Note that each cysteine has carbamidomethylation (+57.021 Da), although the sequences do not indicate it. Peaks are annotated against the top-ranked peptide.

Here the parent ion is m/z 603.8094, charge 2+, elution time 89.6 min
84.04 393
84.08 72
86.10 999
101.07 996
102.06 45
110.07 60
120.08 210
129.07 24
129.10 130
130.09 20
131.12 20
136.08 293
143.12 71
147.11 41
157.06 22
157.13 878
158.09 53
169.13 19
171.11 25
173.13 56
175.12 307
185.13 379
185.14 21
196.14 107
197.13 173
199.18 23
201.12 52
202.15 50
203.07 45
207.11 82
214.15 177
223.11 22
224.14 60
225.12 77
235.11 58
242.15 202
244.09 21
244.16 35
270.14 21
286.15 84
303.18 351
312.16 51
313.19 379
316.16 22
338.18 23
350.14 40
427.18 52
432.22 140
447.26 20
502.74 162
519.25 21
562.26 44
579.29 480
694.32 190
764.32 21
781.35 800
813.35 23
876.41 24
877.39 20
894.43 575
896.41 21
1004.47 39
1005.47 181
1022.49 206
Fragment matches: 175.12 y1 +R; 303.18 y2 +Q; 432.22 y3 +E; 579.29 y4 +F; 694.32 y5 +D; 781.35 y6 +S; 894.43 y7 +L; 1022.49 y8 +Q; 185.13 b2 +AL; 313.19 b3 +Q; 158.09 y1-NH3; 286.15 y2-NH3; 562.26 y4-NH3; 764.32 y6-NH3; 1004.47 y8-H2O; 1005.47 y8-NH3; 502.74 y8-H2O^2+; 157.13 a2; 173.13 int(LS-CO); 201.12 int(LS); 203.07 int(SD); 214.15 int(LQ-CO); 242.15 int(LQ); 350.14 int(SDF); 84.04 immonium E-H2O; 86.10 immonium L/I; 101.07 immonium Q; 102.06 immonium E; 120.08 immonium F
Best hit: ALQLSDFEQR
Assignment confidence: very high
Calculated mass: 1205.6041 Da
Error: +0.2 ppm
Explained intensity: 82%
Organism: Glycine max
Residues whose order the peaks leave open: A1-L2

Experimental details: The sample derives from Glycine max. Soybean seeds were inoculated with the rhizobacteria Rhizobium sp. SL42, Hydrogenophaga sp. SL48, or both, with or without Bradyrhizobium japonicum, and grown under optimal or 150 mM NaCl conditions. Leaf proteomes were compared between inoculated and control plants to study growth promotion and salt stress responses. Recorded for this sample: material: leaf; setting: growth chamber, vermiculite; time: 28 days after planting. Proteolysis: trypsin. MS used: Q Exactive HF.